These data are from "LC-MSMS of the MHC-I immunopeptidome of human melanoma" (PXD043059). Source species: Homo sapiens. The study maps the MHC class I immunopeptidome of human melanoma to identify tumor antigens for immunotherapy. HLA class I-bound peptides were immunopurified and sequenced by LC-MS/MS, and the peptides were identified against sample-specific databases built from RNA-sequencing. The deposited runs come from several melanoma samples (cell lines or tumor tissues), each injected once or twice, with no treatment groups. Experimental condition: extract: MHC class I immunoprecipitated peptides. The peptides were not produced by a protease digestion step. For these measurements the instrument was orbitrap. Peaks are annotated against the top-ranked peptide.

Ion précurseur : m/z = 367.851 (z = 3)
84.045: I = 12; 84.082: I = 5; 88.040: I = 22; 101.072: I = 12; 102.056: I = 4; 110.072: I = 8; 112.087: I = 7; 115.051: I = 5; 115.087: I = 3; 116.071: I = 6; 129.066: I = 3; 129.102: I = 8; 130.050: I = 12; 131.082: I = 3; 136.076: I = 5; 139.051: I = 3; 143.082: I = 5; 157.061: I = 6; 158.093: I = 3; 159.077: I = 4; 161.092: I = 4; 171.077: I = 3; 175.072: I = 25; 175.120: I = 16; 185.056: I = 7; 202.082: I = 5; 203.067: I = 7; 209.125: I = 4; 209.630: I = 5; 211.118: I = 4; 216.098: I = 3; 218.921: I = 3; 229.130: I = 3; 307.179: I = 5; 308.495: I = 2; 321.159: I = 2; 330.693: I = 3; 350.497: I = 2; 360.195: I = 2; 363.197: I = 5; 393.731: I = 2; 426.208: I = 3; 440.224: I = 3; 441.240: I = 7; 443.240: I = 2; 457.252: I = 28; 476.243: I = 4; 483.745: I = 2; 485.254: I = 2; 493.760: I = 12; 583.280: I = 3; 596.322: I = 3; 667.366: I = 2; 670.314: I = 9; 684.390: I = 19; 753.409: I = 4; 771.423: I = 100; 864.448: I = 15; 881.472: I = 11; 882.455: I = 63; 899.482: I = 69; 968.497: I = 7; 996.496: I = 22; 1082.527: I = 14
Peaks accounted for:
84.045 → Imm-Q-NH3
88.040 → a(1)
101.072 → Imm-Q
112.087 → Imm-R-NH3
131.082 → int SA-CO
158.093 → y(1)-NH3
159.077 → int SA
175.072 → a(2)
175.120 → y(1)
185.056 → b(2)-H2O
203.067 → b(2)
216.098 → int SQ
229.130 → y(4)++
307.179 → y(5)++
360.195 → y(3)
440.224 → y(4)-NH3
441.240 → y(8)-H2O++
443.240 → int QSAR
457.252 → y(4)
493.760 → y(9)++
596.322 → y(5)-NH3
667.366 → y(6)-NH3
684.390 → y(6)
753.409 → y(7)-H2O
771.423 → y(7)
881.472 → y(8)-H2O
882.455 → y(8)-NH3
899.482 → y(8)
968.497 → y(9)-H2O
Top hit: DSQSARPANR
Est. probability: 99%
Also possible: n/a
Mods: none; Molecular formula: C42H72N18O17; Calculated monoisotopic mass: 1100.5323 Da; Bonds covered: 8 of 9; Source protein: Probable E3 ubiquitin-protein ligase HERC1 (HERC1, Q15751); Observed mass: 1100.531 Da